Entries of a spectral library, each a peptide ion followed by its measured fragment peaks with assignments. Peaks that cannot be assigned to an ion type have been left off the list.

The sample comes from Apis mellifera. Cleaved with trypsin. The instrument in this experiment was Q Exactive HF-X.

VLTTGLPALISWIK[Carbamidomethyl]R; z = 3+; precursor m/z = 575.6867
141.102 34 int(PA-CO)
159.092 18 immonium W
169.097 84 int(PA)
175.108 19 int(TT-CO)
175.119 45 y(1)
185.092 33 int(TT-H2O)
185.165 281 a(2)
203.103 29 int(TT)
213.160 125 b(2)
215.139 15 int(LT)
242.113 108 int(TTG-H2O)
260.124 92 int(TTG)
282.181 94 int(LPA)
360.235 31 y(2)
373.208 28 int(LTTG)
395.265 27 int(LPAL)
473.319 54 y(3)
567.350 25 b(6)-H2O
659.398 100 y(4)
735.439 41 b(8)-H2O
746.430 395 y(5)
848.524 30 b(9)-H2O
859.514 224 y(6)
972.598 139 y(7)
1043.635 93 y(8)
1140.688 999 y(9)
1310.802 36 y(11)
P(correct): 90%

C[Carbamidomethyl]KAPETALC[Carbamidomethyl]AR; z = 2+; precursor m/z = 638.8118
133.043 59 a(1)
175.119 44 y(1)
271.122 72 b(2)-H2O
272.106 107 b(2)-NH3
289.132 166 b(2)
342.158 37 b(3)-H2O
343.143 44 b(3)-NH3
360.169 259 b(3)
459.230 23 y(8)²⁺
691.354 49 y(6)
820.395 45 y(7)
917.449 999 y(8)
988.487 491 y(9)
1276.603 286 precursor
P(correct): 99%